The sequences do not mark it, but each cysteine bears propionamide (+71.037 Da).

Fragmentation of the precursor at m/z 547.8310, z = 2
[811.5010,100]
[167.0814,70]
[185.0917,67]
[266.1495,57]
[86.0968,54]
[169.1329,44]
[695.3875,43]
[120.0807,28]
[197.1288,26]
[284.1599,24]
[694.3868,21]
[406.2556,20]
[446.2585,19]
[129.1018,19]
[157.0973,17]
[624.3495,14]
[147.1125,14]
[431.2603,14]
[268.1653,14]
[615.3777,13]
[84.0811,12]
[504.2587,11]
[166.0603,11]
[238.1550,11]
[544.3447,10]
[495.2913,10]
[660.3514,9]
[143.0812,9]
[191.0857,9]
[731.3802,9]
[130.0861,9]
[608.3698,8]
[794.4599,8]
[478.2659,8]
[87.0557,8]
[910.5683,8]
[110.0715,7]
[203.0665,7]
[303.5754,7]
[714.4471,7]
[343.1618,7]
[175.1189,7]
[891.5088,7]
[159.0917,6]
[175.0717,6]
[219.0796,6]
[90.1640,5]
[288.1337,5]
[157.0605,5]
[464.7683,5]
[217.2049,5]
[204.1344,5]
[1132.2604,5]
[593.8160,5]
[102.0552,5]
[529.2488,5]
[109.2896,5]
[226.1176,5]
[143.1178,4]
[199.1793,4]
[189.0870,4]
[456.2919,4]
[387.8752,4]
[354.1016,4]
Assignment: PSVPVALNLGK
Estimated confidence: 0.99
Alternatives: n/a
Modified residues: none
Elemental formula: C50H87N13O14
Error: -1.9 ppm
Intensity explained: 63%
Protein's organism: Bos taurus
Specificity: one end was not made by the enzyme
Residues the ladder does not order: P1-S2, N8-L9
Fragment annotation: 84.0811 is Imm-K-NH3; 86.0968 is Imm-L/I; 87.0557 is Imm-N; 129.1018 is y1-H2O+; 130.0861 is y1-NH3+; 147.1125 is y1+; 157.0973 is a2+; 167.0814 is b2-H2O+; 169.1329 is internal VP-CO; 185.0917 is b2+; 197.1288 is internal VP; 204.1344 is y2+; 266.1495 is b3-H2O+; 268.1653 is internal PVA; 284.1599 is b3+; 406.2556 is y8++; 431.2603 is y4+; 495.2913 is internal PVALN; 544.3447 is y5+; 615.3777 is y6+; 714.4471 is y7+; 811.5010 is y8+; 910.5683 is y9+

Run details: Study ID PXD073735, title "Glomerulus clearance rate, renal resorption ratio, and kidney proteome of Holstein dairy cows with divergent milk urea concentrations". Species sampled: Bos taurus. Recorded for this sample: strain: German Holstein; material: kidney cortex and medulla; medium: total mixed ration, 15% crude protein. Proteolysis: trypsin. The data come from Q Exactive HF.